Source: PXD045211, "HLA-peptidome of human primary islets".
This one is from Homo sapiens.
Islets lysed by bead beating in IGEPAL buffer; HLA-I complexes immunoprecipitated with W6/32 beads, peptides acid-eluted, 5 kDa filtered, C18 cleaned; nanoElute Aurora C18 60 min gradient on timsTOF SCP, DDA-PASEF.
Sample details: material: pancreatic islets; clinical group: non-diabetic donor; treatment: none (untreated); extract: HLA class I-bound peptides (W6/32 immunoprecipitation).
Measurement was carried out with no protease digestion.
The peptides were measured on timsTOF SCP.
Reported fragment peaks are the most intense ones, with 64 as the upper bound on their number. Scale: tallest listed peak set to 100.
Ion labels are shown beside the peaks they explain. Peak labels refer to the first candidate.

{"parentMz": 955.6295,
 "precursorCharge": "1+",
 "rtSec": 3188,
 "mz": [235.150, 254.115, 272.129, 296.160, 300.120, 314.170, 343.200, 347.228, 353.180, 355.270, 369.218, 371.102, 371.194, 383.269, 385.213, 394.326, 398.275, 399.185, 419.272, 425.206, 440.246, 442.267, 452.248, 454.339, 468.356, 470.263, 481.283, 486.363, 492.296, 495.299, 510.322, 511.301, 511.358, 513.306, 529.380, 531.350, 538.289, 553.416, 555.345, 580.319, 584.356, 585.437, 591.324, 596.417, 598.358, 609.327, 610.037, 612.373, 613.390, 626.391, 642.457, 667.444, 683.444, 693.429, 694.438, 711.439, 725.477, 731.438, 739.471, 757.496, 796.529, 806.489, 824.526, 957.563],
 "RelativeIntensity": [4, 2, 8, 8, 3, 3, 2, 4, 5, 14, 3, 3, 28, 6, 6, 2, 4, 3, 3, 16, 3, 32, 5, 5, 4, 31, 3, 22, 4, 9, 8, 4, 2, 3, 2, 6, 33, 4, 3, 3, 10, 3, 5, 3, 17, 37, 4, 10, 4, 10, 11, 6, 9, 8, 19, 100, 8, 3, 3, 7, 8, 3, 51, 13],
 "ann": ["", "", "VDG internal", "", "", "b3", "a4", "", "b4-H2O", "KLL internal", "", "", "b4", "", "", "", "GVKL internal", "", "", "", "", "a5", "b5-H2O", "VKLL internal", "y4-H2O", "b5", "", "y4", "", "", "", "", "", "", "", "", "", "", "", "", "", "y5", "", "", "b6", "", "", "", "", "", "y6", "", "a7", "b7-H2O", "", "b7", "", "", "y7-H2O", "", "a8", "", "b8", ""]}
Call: VVDGVKLLI
Confidence in the match: high
Not ruled out: n/a
Theoretical neutral mass: 954.6114 Da; Mass error: +11.4 ppm; Intensity explained: 56%; Protein: Creatine kinase B-type (CKB, P12277); Location: 353-361; Protein's organism: Homo sapiens; Measured neutral mass: 954.622 Da; Stretches of unproven order: V1-D3